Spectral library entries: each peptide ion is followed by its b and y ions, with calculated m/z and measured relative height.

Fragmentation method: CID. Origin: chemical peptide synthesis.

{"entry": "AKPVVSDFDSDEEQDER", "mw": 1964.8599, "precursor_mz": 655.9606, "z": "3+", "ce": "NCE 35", "peakList": [[200.139, 9, "b2"], [210.098, 1, "y3++"], [248.168, 1, "b5++"], [274.127, 4, "y4++"], [291.684, 1, "b6++"], [297.192, 1, "b3"], [304.162, 58, "y2"], [338.648, 6, "y5++"], [349.198, 1, "b7++"], [396.261, 9, "b4"], [403.170, 9, "y6++"], [419.188, 54, "y3"], [422.732, 2, "b8++"], [460.683, 12, "y7++"], [480.245, 22, "b9++"], [495.329, 43, "b5"], [504.199, 34, "y8++"], [523.761, 9, "b10++"], [547.247, 76, "y4"], [561.713, 14, "y9++"], [581.275, 62, "b11++"], [582.361, 18, "b6"], [635.247, 15, "y10++"], [645.796, 65, "b12++"], [676.290, 96, "y5"], [692.760, 12, "y11++"], [697.388, 23, "b7"], [710.317, 63, "b13++"], [736.276, 48, "y12++"], [774.347, 34, "b14++"], [785.811, 18, "y13++"], [805.332, 47, "y6"], [831.860, 81, "b15++"], [835.345, 2, "y14++"], [844.456, 17, "b8"], [883.871, 100, "y15++"], [896.381, 23, "b16++"], [920.359, 29, "y7"], [959.483, 31, "b9"], [1007.391, 25, "y8"], [1046.515, 14, "b10"], [1122.418, 12, "y9"], [1161.542, 9, "b11"], [1269.487, 1, "y10"], [1290.585, 9, "b12"], [1384.514, 1, "y11"], [1419.627, 4, "b13"], [1570.614, 1, "y13"]]}

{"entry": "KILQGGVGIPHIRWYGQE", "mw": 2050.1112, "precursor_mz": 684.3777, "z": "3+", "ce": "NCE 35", "peakList": [[242.168, 5, "b4++"], [242.186, 5, "b2"], [276.119, 2, "y2"], [299.190, 2, "b6++"], [333.140, 4, "y3"], [355.270, 7, "b3"], [377.235, 1, "b8++"], [419.696, 1, "y6++"], [433.777, 2, "b9++"], [476.238, 1, "y7++"], [482.303, 1, "b10++"], [483.329, 4, "b4"], [496.204, 6, "y4"], [540.350, 3, "b5"], [544.767, 8, "y8++"], [550.832, 32, "b11++"], [593.294, 99, "y9++"], [597.372, 8, "b6"], [607.374, 14, "b12++"], [649.836, 6, "y10++"], [678.346, 4, "y11++"], [682.283, 1, "y5"], [685.425, 1, "b13++"], [696.440, 4, "b7"], [727.881, 3, "y12++"], [753.462, 23, "b8"], [756.391, 6, "y13++"], [778.465, 13, "b14++"], [784.902, 32, "y14++"], [838.384, 37, "y6"], [848.931, 17, "y15++"], [859.996, 49, "b15++"], [866.546, 76, "b9"], [888.507, 37, "b16++"], [905.473, 100, "y16++"], [951.468, 28, "y7"], [952.536, 65, "b17++"], [962.015, 75, "y17++"], [1088.527, 10, "y8"], [1100.657, 1, "b11"], [1185.580, 46, "y9"], [1298.664, 2, "y10"], [1355.686, 3, "y11"], [1454.754, 1, "y12"], [1511.775, 1, "y13"], [1568.797, 1, "y14"]]}

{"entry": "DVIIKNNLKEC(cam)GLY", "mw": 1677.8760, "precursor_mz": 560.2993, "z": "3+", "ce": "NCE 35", "peakList": [[182.081, 14, "y1"], [215.103, 8, "b2"], [285.186, 2, "b5++"], [295.165, 2, "y2"], [328.187, 6, "b3"], [342.208, 1, "b6++"], [352.187, 1, "y3"], [385.181, 1, "y6++"], [399.229, 1, "b7++"], [441.271, 8, "b4"], [441.723, 8, "y7++"], [455.771, 5, "b8++"], [498.745, 2, "y8++"], [512.217, 2, "y4"], [569.366, 2, "b5"], [584.340, 2, "b10++"], [619.814, 2, "y10++"], [641.260, 4, "y5"], [664.356, 4, "b11++"], [676.356, 24, "y11++"], [683.409, 4, "b6"], [692.866, 18, "b12++"], [732.898, 100, "y12++"], [769.355, 7, "y6"], [782.432, 1, "y13++"], [797.452, 2, "b7"], [882.439, 1, "y7"], [910.536, 5, "b8"], [996.482, 1, "y8"], [1038.631, 1, "b9"], [1110.525, 1, "y9"], [1167.673, 1, "b10"], [1238.620, 1, "y10"], [1351.704, 1, "y11"]]}

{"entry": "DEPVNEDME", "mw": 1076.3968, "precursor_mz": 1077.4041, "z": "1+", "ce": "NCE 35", "peakList": [[342.130, 1, "b3"], [394.128, 1, "y3"], [441.198, 1, "b4"], [523.170, 1, "y4"], [555.241, 16, "b5"], [637.213, 9, "y5"], [684.284, 12, "b6"], [736.282, 1, "y6"], [799.310, 7, "b7"], [833.335, 100, "y7"], [930.351, 40, "b8"], [962.377, 21, "y8"]]}

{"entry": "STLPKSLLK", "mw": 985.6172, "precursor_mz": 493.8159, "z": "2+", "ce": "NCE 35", "peakList": [[147.113, 3, "y1"], [189.087, 5, "b2"], [260.197, 2, "y2"], [264.163, 1, "b5++"], [294.708, 1, "y5++"], [302.171, 1, "b3"], [343.234, 11, "y6++"], [364.221, 1, "b7++"], [373.281, 1, "y3"], [399.224, 1, "b4"], [399.776, 45, "y7++"], [420.763, 1, "b8++"], [450.300, 5, "y8++"], [460.313, 5, "y4"], [527.319, 1, "b5"], [588.408, 4, "y5"], [614.351, 1, "b6"], [685.461, 100, "y6"], [727.435, 4, "b7"], [798.545, 13, "y7"], [840.519, 9, "b8"], [899.592, 1, "y8"]]}

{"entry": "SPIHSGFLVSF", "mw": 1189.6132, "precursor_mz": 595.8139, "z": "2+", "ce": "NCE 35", "peakList": [[185.092, 1, "b2"], [253.118, 8, "y2"], [290.148, 1, "b6++"], [298.176, 1, "b3"], [352.187, 1, "y3"], [420.224, 1, "b8++"], [435.235, 1, "b4"], [447.229, 2, "y8++"], [465.271, 2, "y4"], [469.758, 3, "b9++"], [503.771, 16, "y9++"], [513.274, 100, "b10++"], [522.267, 4, "b5"], [552.298, 1, "y10++"], [579.289, 2, "b6"], [612.339, 1, "y5"], [726.357, 1, "b7"], [756.393, 1, "y7"], [839.441, 4, "b8"], [893.452, 1, "y8"], [938.509, 11, "b9"], [1006.536, 1, "y9"], [1025.542, 3, "b10"]]}

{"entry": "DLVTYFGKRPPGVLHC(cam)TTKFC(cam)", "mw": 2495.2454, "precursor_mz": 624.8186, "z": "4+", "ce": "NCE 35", "peakList": [[179.048, 1, "y1"], [227.610, 1, "y3++"], [229.118, 4, "b2"], [278.133, 1, "y4++"], [318.470, 1, "y7+++"], [326.117, 1, "y2"], [328.187, 2, "b3"], [328.657, 2, "y5++"], [356.165, 1, "y8+++"], [360.866, 1, "b9+++"], [389.188, 1, "y9+++"], [393.217, 1, "b10+++"], [408.673, 2, "y6++"], [425.568, 1, "b11+++"], [429.234, 1, "b4"], [440.546, 1, "y11+++"], [444.575, 1, "b12+++"], [454.212, 1, "y3"], [462.745, 1, "b8++"], [477.202, 2, "y7++"], [477.598, 2, "b13+++"], [515.293, 1, "b14+++"], [524.931, 1, "y13+++"], [533.744, 1, "y8++"], [540.795, 3, "b9++"], [555.260, 2, "y4"], [560.979, 1, "b15+++"], [583.278, 1, "y9++"], [589.322, 1, "b10++"], [592.298, 1, "b5"], [611.789, 1, "y10++"], [614.322, 1, "b16+++"], [637.848, 1, "b11++"], [648.005, 1, "b17+++"], [656.307, 3, "y5"], [660.315, 1, "y11++"], [666.359, 1, "b12++"], [708.842, 2, "y12++"], [715.893, 1, "b13++"], [724.386, 100, "b19+++"], [739.366, 1, "b6"], [772.435, 4, "b14++"], [773.409, 4, "b20+++"], [786.892, 1, "y13++"], [794.413, 1, "y20+++"], [796.388, 1, "b7"], [816.338, 3, "y6"], [840.965, 8, "b15++"], [850.940, 1, "y14++"], [879.451, 2, "y15++"], [924.483, 1, "b8"], [952.985, 1, "y16++"], [953.397, 3, "y7"], [1022.028, 1, "b18++"], [1034.516, 1, "y17++"], [1066.481, 1, "y8"], [1080.584, 1, "b9"], [1086.075, 1, "b19++"], [1134.574, 1, "y19++"], [1159.609, 1, "b20++"], [1165.549, 1, "y9"], [1177.636, 1, "b10"], [1222.571, 1, "y10"], [1319.624, 1, "y11"], [1416.676, 1, "y12"], [1543.863, 1, "b14"]]}

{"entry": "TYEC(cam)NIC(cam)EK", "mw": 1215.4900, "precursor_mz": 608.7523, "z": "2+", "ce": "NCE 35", "peakList": [[265.118, 21, "b2"], [275.139, 1, "y4++"], [276.155, 2, "y2"], [332.160, 1, "y5++"], [394.161, 9, "b3"], [412.175, 1, "y6++"], [436.186, 30, "y3"], [476.697, 15, "y7++"], [549.270, 6, "y4"], [554.192, 5, "b4"], [558.228, 10, "y8++"], [663.313, 13, "y5"], [668.234, 2, "b5"], [781.319, 9, "b6"], [823.344, 37, "y6"], [941.349, 3, "b7"], [952.386, 100, "y7"], [1070.392, 6, "b8"], [1115.450, 1, "y8"]]}

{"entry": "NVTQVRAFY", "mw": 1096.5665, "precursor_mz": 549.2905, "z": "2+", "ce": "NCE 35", "peakList": [[182.081, 11, "y1"], [214.119, 25, "b2"], [315.166, 5, "b3"], [329.150, 10, "y2"], [385.219, 2, "b7++"], [392.211, 1, "y6++"], [400.187, 5, "y3"], [442.735, 17, "y7++"], [443.225, 17, "b4"], [458.754, 41, "b8++"], [492.269, 2, "y8++"], [542.293, 7, "b5"], [556.288, 17, "y4"], [655.356, 21, "y5"], [698.394, 10, "b6"], [769.432, 14, "b7"], [783.415, 16, "y6"], [884.462, 100, "y7"], [916.500, 35, "b8"], [983.531, 1, "y8"]]}

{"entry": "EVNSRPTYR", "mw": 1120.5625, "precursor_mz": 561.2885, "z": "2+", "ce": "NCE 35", "peakList": [[175.119, 10, "y1"], [229.118, 1, "b2"], [268.645, 1, "y4++"], [338.182, 4, "y2"], [342.177, 1, "b6++"], [343.161, 3, "b3"], [346.696, 2, "y5++"], [390.212, 15, "y6++"], [392.701, 2, "b7++"], [430.193, 4, "b4"], [439.230, 9, "y3"], [447.233, 5, "y7++"], [474.233, 3, "b8++"], [496.767, 100, "y8++"], [536.283, 53, "y4"], [586.294, 11, "b5"], [683.347, 1, "b6"], [692.384, 1, "y5"], [779.416, 1, "y6"], [784.395, 2, "b7"], [893.459, 1, "y7"], [947.458, 11, "b8"]]}

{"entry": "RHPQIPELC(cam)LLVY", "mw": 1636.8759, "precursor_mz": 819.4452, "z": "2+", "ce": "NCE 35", "peakList": [[281.150, 1, "y2"], [294.167, 1, "b2"], [365.211, 1, "b6++"], [391.220, 1, "b3"], [394.234, 1, "y3"], [429.733, 1, "b7++"], [486.275, 1, "b8++"], [507.318, 1, "y4"], [519.279, 1, "b4"], [566.290, 4, "b9++"], [622.832, 22, "b10++"], [632.363, 14, "b5"], [667.348, 1, "y5"], [679.374, 72, "b11++"], [728.908, 100, "b12++"], [729.415, 100, "b6"], [741.395, 1, "y12++"], [780.432, 1, "y6"], [858.458, 1, "b7"], [909.475, 1, "y7"], [971.542, 2, "b8"], [1006.528, 8, "y8"], [1119.612, 1, "y9"], [1131.573, 1, "b9"], [1244.657, 3, "b10"], [1247.670, 1, "y10"], [1344.723, 3, "y11"], [1357.741, 2, "b11"], [1456.809, 1, "b12"], [1481.782, 1, "y12"]]}

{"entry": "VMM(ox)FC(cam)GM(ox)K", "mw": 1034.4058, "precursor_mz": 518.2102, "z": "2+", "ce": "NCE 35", "peakList": [[147.113, 1, "y1"], [231.116, 17, "b2"], [256.104, 1, "y4++"], [294.148, 3, "y2"], [329.638, 1, "y5++"], [351.170, 8, "y3"], [378.152, 20, "b3"], [403.156, 29, "y6++"], [468.676, 71, "y7++"], [511.200, 13, "y4"], [525.220, 1, "b4"], [658.269, 51, "y5"], [685.251, 6, "b5"], [742.272, 4, "b6"], [805.304, 100, "y6"], [889.307, 18, "b7"], [936.345, 9, "y7"]]}